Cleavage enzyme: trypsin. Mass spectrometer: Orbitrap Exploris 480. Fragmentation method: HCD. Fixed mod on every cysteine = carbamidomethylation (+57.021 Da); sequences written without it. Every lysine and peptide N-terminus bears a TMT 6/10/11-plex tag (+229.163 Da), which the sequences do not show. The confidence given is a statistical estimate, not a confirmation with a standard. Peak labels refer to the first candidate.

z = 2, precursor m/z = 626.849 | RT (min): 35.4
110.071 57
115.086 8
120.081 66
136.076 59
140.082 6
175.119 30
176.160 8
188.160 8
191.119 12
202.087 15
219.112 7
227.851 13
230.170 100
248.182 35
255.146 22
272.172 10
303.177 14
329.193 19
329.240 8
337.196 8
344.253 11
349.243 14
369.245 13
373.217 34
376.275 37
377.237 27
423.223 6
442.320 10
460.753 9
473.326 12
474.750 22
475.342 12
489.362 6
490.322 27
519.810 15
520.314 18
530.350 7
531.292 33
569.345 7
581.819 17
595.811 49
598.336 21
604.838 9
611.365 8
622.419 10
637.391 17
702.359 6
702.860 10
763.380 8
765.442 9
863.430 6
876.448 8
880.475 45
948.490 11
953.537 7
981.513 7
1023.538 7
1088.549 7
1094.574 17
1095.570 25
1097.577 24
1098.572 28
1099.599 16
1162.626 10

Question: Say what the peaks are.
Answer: immonium F (120.08); y1 (175.12); cleaved tag (230.17); y2-NH3 (255.15); y2 (272.17); a1 (349.24); y3 (373.22); b1 (377.24); b2 (490.32); b3 (637.39); y6 (763.38); b4 (765.44); y7 (876.45); b5 (880.48); b6 (981.51)

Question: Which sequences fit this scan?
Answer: FLFQDTPR
Assignment confidence: very strong, 99%